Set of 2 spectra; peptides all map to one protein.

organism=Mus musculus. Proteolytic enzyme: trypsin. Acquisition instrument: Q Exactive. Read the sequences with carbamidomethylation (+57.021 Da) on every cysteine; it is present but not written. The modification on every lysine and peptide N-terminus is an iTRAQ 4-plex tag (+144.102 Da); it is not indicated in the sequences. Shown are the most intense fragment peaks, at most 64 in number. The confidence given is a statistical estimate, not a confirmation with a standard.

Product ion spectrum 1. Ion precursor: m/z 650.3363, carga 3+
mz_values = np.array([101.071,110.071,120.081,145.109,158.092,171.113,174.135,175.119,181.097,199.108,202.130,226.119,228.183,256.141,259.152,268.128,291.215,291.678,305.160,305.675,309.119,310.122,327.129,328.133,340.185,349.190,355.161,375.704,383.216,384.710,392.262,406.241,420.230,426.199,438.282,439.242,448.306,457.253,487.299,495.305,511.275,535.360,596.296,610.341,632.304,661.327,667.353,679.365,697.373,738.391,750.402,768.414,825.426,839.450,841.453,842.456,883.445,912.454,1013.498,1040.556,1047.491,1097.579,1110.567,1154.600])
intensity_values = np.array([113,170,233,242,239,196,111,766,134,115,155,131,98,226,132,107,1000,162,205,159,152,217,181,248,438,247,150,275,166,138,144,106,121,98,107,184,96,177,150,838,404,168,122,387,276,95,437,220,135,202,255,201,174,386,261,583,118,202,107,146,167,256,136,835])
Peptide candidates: {"THQVSAAPTSSAGDGFK": "secure, 99%"}
Fragment assignments: Q immonium 101.07, H immonium 110.07, F immonium 120.08, whole tag 145.11, internal-PT-CO 171.11, internal-PT-H2O 181.10, internal-PT 199.11, b3++ 256.14, y1+ 291.22, b4++ 305.68, b5-H2O++ 340.19, b5++ 349.19, b6-H2O++ 375.70, b2+ 383.22, b6++ 384.71, b7++ 420.23, y2+ 438.28, y3+ 495.31, b3+ 511.28, b4+ 610.34, y5+ 667.35, b5-H2O+ 679.37, b5+ 697.37, y6+ 738.39, b6-H2O+ 750.40, b6+ 768.41, y7+ 825.43, b7+ 839.45, y8+ 912.45, y9+ 1013.50

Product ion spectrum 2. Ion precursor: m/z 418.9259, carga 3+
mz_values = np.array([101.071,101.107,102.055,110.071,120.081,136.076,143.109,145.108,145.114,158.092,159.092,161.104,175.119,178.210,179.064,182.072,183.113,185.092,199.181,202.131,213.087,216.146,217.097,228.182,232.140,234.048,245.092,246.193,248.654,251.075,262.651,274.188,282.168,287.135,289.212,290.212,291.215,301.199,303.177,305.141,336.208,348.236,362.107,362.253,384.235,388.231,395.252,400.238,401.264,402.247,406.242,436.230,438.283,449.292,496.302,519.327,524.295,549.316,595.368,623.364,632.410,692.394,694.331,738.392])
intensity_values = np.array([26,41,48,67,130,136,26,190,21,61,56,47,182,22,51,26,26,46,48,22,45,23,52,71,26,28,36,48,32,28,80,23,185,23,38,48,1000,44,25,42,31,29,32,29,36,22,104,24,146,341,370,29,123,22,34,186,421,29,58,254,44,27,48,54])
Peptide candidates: {"HIEVLIDK": "secure, 99%"}
Fragment assignments: E immonium 102.06, H immonium 110.07, whole tag 145.11, b3++ 262.65, y1-NH3+ 274.19, b1+ 282.17, y1+ 291.22, b4-H2O++ 303.18, y2-H2O+ 388.23, b2+ 395.25, y2+ 406.24, a3+ 496.30, y3+ 519.33, b3+ 524.30, a4+ 595.37, b4+ 623.36, y4+ 632.41

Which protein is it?
Sterol carrier protein 2 (Scp2, P32020).

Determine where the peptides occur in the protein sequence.
HIEVLIDK (143-150), THQVSAAPTSSAGDGFK (416-432).

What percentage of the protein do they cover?
Of the 547 residues in the protein, the peptides cover 25, or 5%.